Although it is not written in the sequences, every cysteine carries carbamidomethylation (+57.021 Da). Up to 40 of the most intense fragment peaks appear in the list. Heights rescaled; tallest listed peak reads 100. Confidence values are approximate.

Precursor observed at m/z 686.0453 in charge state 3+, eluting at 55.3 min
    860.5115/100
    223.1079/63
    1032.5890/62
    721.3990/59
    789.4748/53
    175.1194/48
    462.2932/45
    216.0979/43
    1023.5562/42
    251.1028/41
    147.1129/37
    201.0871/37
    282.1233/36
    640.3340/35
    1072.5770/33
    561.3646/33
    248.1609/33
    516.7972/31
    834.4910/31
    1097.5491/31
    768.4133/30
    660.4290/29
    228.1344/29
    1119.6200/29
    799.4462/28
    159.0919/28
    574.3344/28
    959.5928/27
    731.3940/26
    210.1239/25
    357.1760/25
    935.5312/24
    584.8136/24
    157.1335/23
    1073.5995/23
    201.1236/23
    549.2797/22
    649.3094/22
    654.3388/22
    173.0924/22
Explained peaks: 147.1129 [y1], 210.1239 [b2-H2O], 228.1344 [b2], 248.1609 [y2], 357.1760 [b3], 462.2932 [y4], 549.2797 [b10 2+], 561.3646 [y5], 640.3340 [b6], 660.4290 [y6], 789.4748 [y7], 860.5115 [y8], 1097.5491 [b10]
Top hit: [Formyl]-KAESPVKEEAVAEVVTITK
Reliability: probable
PTMs: formylation on the N-terminus
Molecular formula: C90H154N22O32
Precursor error: +2.0 ppm
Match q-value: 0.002
Stretches of unproven order: K1-A2, S4-V6, K7-A10, T16-I17

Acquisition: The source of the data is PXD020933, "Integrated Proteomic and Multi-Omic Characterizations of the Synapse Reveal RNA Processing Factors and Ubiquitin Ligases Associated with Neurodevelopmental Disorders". The study's record names Homo sapiens and Mus musculus. Sample conditions: strain: hiPSC-derived induced neurons; material: induced neurons; time: 3 weeks; extract: postsynaptic density fraction. Enzyme used for proteolysis: trypsin. How were the spectra acquired? On Q Exactive, using HCD.